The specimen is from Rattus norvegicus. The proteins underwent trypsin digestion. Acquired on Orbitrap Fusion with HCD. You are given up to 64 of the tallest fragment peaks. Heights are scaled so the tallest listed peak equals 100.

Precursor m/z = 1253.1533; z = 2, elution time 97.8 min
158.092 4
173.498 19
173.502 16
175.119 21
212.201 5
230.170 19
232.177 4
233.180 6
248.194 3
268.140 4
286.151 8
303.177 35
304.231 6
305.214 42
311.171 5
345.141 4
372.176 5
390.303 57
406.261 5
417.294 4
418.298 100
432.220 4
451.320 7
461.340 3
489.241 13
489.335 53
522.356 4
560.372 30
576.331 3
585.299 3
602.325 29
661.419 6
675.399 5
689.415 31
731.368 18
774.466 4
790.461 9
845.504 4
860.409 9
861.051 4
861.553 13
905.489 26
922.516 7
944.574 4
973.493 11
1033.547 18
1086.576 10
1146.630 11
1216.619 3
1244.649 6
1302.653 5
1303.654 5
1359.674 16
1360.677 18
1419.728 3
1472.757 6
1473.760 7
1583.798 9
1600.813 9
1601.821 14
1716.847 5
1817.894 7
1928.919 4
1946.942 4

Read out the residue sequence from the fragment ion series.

The precursor appears at m/z 1253.1533 with charge 2+; its neutral mass is 2504.292 Da.

From a start of water plus a proton (19.018), the y ions read from the C-terminal end:
y1 175.119: +156.101 = R
y2 303.177: +128.058 = Q
y3 432.220: +129.043 = E
y4 489.241: +57.021 = G
y5 602.325: +113.084 = L/I
y6 731.368: +129.043 = E
y7 860.409: +129.041 = E
y8 973.493: +113.084 = L/I
y9 1086.576: +113.083 = L/I
y11 1302.653: +216.077 = perhaps D + T, or E + S (order unknown)
y12 1359.674: +57.021 = G
y13 1472.757: +113.083 = L/I
y14 1600.813: +128.056 = Q
MH+ - last y ion: 904.49 = unidentified residues

b series, reading in from the N-terminus, initial value a proton (1.007):
b1 418.298: +417.291 = L/I with the terminal +304.21
b2 489.335: +71.037 = A
b3 560.372: +71.037 = A
b4 689.415: +129.043 = E
b5 790.461: +101.046 = T
b6 905.489: +115.028 = D
b7 1033.547: +128.058 = Q
b8 1146.630: +113.083 = L/I
b ion 1419.728: +273.098 = perhaps C(+57.02) + L/I, or S + W (order unknown)

These singly charged ions give only part of the sequence: [TMTpro]-LAAETDQLG(216.077 Da)LLEELGEQR. Read L as L or I.

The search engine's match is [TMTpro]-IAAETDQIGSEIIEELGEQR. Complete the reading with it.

The gap of 216.077 is SE, calculated 216.075.
Peptide mass: 2504.293 Da (calculated).

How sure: 0.99
Explained peaks: 158.092 is y1-17, 175.119 is y1, 286.151 is y2-17, 303.177 is y2, 305.214 is tag ion, 345.141 is TDQ internal, 372.176 is IEE internal, 390.303 is a1, 418.298 is b1, 432.220 is y3, 461.340 is a2, 489.241 is y4, 489.335 is b2, 560.372 is b3, 585.299 is y5-17, 602.325 is y5, 661.419 is a4, 689.415 is b4, 731.368 is y6, 790.461 is b5, 860.409 is y7, 905.489 is b6, 973.493 is y8, 1033.547 is b7, 1086.576 is y9, 1146.630 is b8, 1244.649 is precursor-17(2+), 1302.653 is y11, 1303.654 is y11 13C, 1359.674 is y12, 1360.677 is y12 13C, 1419.728 is b11, 1472.757 is y13, 1473.760 is y13 13C, 1583.798 is y14-17, 1600.813 is y14, 1601.821 is y14 13C, 1928.919 is y17-17